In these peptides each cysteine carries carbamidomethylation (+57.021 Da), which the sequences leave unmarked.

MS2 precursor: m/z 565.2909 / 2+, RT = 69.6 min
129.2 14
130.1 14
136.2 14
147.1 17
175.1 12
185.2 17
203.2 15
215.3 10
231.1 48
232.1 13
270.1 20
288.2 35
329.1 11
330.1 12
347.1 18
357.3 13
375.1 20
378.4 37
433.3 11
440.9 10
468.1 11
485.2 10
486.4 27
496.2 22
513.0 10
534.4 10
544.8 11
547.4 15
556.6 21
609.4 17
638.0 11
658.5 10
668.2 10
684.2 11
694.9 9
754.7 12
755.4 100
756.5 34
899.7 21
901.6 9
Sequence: DDGSPGDLLIK, probability 99%
Theoretical neutral mass: 1128.5663 Da
Error: +0.9 ppm
Explained intensity: 59%
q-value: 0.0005
Source protein: CD166 antigen homolog A (alcama, Q90460)
Location: 58-68
Peak assignments:
- y1-H2O, 129.2
- y1, 147.1
- a2, 203.2
- b2, 231.1
- b3-H2O, 270.1
- b3, 288.2
- a4, 347.1
- b4, 375.1
- y7 2+, 378.4
- y4, 486.4
- precursor-H2O 2+, 556.6
- y6, 658.5
- y7, 755.4
- y7 isotope, 756.5
- y9, 899.7

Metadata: The sample material stems from Danio rerio. The sample: material: extracellular vesicles. The sample was digested using trypsin. Acquisition: HCD on LTQ Orbitrap. MS2 resolution: low (0.5 m/z tolerance).